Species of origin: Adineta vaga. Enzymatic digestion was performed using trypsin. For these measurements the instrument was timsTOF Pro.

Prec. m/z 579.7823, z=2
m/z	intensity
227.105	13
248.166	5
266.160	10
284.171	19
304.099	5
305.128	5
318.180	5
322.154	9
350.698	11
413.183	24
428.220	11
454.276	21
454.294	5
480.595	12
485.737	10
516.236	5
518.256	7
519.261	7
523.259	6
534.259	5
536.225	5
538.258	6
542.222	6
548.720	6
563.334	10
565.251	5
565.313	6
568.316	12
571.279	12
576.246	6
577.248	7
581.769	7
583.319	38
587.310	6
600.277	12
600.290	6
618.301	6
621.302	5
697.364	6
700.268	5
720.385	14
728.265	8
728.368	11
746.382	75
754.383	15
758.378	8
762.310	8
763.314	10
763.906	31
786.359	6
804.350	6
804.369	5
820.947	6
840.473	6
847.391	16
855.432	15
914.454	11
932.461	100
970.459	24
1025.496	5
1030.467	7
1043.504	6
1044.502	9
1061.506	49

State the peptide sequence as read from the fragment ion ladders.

The precursor sits at m/z 579.7823 with charge 2+, so the neutral mass is 1157.550 Da.

y ions in order from the C-terminus, measured from water plus a proton (19.018):
y2 284.171: +265.153 = maybe H + K; order not shown
y4 454.276: +170.105 = maybe A + V, or G + L/I; order not shown
y5 583.319: +129.043 = E
y6 746.382: +163.063 = Y
y7 932.461: +186.079 = W
y8 1061.506: +129.045 = E
From the end of the y ladder to the whole peptide (MH+): 97.05 = P

From a start of one proton (1.007), the b ions read from the N-terminal end:
b2 227.105: +226.098 = maybe E + P; order not shown
b3 413.183: +186.078 = W
b4 576.246: +163.063 = Y
b(n) 762.310: +186.064 = maybe W, or A + D, or E + G; order not shown
Beyond the last b ion, up to the whole peptide (MH+, less water): 378.24 = residues not identified by this step

The complement of y 454.276 lies 57.02 from b 762.310: G
The complement of y 284.171 lies 113.08 from b 762.310: L/I

Putting the steps together: PEWYEGL<gap 265.153>. This is not a full sequence. Mass does not tell L from I, so L stands for either.

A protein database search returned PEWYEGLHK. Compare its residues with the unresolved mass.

Gap 265.153 -> HK (265.154)
Whole peptide: calculated 1157.551 Da, measured 1157.550.

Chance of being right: 0.99
Labelled peaks:
284.171  y2
454.276  y4
583.319  y5
746.382  y6
932.461  y7
1061.506  y8
227.105  b2
413.183  b3
576.246  b4
762.310  b6
266.160  y2-H2O
565.313  y5-H2O
728.368  y6-H2O
914.454  y7-H2O
1043.504  y8-H2O